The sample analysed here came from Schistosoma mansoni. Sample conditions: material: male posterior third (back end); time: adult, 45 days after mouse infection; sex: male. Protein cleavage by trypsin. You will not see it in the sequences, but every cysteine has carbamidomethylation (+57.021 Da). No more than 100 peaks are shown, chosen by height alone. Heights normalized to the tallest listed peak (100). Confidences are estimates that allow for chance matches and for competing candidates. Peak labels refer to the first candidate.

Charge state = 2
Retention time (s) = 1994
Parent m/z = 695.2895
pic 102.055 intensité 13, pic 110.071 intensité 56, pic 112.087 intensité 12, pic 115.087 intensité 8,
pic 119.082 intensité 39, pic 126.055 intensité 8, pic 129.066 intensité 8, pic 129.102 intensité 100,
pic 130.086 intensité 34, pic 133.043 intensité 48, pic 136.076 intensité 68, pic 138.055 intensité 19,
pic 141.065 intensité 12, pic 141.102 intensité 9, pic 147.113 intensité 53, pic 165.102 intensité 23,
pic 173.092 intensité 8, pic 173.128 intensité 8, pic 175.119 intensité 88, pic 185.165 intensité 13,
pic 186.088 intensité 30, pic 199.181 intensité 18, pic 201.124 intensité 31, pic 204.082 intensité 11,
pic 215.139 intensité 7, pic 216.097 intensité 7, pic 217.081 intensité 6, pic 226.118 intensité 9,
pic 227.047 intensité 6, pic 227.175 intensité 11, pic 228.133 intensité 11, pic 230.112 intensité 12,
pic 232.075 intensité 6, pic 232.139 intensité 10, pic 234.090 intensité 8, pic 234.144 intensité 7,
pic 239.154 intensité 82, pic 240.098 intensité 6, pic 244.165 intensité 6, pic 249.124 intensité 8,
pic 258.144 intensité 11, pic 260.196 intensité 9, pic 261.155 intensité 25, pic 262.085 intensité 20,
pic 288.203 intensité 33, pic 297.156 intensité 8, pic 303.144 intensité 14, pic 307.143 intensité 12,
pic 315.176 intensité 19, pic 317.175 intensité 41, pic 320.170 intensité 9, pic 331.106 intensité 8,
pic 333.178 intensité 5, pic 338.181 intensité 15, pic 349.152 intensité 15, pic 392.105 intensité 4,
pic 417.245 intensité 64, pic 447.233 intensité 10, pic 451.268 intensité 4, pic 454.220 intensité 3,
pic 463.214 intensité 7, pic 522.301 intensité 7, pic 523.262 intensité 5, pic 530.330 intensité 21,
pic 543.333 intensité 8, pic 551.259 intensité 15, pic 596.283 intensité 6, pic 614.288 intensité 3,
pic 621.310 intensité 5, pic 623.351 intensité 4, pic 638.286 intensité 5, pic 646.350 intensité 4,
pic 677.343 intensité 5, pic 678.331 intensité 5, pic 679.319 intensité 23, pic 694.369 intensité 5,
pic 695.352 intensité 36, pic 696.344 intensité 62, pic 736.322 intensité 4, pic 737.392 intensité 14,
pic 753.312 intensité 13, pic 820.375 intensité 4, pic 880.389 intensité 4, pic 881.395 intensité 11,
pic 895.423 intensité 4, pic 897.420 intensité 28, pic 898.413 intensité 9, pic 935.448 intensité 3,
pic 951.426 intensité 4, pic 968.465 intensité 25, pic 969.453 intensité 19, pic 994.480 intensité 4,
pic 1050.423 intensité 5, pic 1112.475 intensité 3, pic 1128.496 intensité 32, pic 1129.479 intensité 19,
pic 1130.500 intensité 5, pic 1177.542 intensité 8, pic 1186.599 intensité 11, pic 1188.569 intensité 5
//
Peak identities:
175.12 → y1
136.08 → immonium Y
133.04 → immonium C(cam)
1128.50 → y9
897.42 → y7
968.47 → y8
262.09 → b2
338.18 → y2
737.39 → y6
112.09 → immonium R-NH3
320.17 → y2-H2O
234.09 → a2
522.30 → y4
951.43 → y8-NH3
451.27 → y3
880.39 → y7-NH3
392.11 → internal CCA
623.35 → y5
Proposed peptides: {"TCCACNTAIYR": "secure"}
Error: +0.7 ppm
Matched intensity: 23%
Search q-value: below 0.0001
Protein match: F-spondin, putative (A0A3Q0KUB1)
Measured neutral mass: 1388.564 Da
Residues the ladder does not order: T1-C2